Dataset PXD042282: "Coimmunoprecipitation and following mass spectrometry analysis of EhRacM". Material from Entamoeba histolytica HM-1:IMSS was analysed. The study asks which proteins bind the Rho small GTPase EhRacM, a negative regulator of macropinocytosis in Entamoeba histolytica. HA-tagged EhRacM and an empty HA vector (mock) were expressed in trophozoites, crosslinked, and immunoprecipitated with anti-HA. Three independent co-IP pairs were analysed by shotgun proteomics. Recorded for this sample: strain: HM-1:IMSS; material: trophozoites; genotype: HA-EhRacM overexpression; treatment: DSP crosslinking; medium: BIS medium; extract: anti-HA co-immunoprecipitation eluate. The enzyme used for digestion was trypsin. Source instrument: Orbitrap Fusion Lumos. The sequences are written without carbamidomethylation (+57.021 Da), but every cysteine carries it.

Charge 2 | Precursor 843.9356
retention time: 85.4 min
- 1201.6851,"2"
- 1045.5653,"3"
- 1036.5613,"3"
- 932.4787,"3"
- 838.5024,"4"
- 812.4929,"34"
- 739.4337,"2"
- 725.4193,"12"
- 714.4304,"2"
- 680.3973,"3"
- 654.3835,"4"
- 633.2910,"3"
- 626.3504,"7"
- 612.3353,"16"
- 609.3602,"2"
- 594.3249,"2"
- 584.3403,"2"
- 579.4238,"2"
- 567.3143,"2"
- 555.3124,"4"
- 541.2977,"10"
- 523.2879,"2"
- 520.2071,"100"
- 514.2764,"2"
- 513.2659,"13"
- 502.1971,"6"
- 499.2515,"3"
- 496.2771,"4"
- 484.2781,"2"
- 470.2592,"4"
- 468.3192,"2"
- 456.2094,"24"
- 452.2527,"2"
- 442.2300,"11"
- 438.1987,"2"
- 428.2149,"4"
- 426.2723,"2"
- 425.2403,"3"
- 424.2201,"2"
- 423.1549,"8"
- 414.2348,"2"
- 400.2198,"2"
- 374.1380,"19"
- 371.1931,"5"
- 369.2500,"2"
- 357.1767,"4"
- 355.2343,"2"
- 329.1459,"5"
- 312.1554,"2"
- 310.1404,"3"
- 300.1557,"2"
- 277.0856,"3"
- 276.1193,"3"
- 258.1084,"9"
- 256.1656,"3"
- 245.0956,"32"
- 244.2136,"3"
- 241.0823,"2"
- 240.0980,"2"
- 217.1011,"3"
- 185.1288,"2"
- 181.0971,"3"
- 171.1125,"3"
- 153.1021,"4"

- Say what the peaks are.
  y(2) +EQ	276.1193
y(3) +M[Oxidation]	423.1549
y(4) +P	520.2071
y(5) +I	633.2910
b(2) +VA	171.1125
b(4) +AD	357.1767
b(5) +A	428.2149
b(6) +L	541.2977
b(7) +A	612.3353
b(8) +I	725.4193
b(9) +L	838.5024
y(2)-H2O	258.1084
y(4)-CH4SO	456.2094
y(4)-H2O	502.1971
b(2)-H2O	153.1021
b(6)-H2O	523.2879
b(7)-H2O	594.3249
b(11)-H2O	1036.5613
a(5)	400.2198
a(7)	584.3403
int. AL	185.1288
int. PM[Oxidation]-CO	217.1011
int. PM[Oxidation]	245.0956
int. ALA	256.1656
int. M[Oxidation]E	277.0856
int. DAL	300.1557
int. AADA	329.1459
int. ALAI	369.2500
int. ADAL	371.1931
int. PM[Oxidation]E	374.1380

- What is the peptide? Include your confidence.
  * VAADALAILDTIPM[Oxidation]EQ (99%)